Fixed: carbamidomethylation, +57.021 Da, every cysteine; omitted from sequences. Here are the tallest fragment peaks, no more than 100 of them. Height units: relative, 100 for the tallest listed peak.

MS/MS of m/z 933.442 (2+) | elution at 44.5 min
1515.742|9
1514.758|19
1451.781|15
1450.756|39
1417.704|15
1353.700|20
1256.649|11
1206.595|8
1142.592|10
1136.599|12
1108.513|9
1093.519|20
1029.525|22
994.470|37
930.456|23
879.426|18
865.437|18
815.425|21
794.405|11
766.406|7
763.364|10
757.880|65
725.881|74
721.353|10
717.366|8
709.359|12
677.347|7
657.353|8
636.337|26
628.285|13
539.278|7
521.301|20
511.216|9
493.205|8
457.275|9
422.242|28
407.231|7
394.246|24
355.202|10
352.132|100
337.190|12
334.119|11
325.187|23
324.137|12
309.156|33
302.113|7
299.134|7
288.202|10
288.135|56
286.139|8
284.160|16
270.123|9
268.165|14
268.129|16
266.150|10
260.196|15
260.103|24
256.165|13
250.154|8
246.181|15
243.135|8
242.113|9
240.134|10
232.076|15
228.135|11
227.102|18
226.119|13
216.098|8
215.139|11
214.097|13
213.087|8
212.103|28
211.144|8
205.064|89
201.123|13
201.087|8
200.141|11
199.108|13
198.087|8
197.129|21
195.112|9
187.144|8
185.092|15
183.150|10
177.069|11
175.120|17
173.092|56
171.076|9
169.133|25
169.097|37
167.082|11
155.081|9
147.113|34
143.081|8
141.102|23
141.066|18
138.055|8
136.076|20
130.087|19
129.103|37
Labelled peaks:
mz,ion
147.113,y1 +K
260.196,y2 +I
407.231,y3 +M(+15.99)
721.353,y6 +AEN
879.426,y8 +SA
1093.519,y10 +VD
1206.595,y11 +I
1417.704,y13 +PN
709.359,y13++
1514.758,y14 +P
757.880,y14++
205.064,b2 +M(+15.99)G
352.132,b3 +F
129.103,y1-H2O
130.087,y1-NH3
457.275,y4-CH4SO
657.353,y6-CH4SO
815.425,y8-CH4SO
930.456,y9-CH4SO
1029.525,y10-CH4SO
1256.649,y12-CH4SO
1353.700,y13-CH4SO
1450.756,y14-CH4SO
725.881,y14-CH4SO++
141.066,b2-CH4SO
288.135,b3-CH4SO
334.119,b3-H2O
177.069,a2
324.137,a3
309.156,int. PPN
325.187,int. PNI
422.242,int. PPNI
636.337,int. PPNIVD
Top candidate: M(+15.99)GFPPNIVDSAAENM(+15.99)IK
Probability: 99%
Mods: oxidation on M1 and oxidation on M15
Chemical formula: C80H128N20O27S2
Monoisotopic mass: 1864.8699 Da
Explained intensity: 50%
Bond coverage: 10 of 16
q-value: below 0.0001
Source protein: Succinate--CoA ligase [ADP-forming] subunit beta, mitochondrial (SUCLA2, A0ABI7ZC75)
Position in protein: 230-246
Protein's organism: Felis catus
Observed mass: 1864.869 Da

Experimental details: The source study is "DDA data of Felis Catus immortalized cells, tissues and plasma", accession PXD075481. The sample was taken from Felis catus. Recorded for this sample: material: brain tissue; health: healthy. Proteins were cut into peptides with trypsin. Precursors were fragmented using HCD; instrument: Q Exactive HF.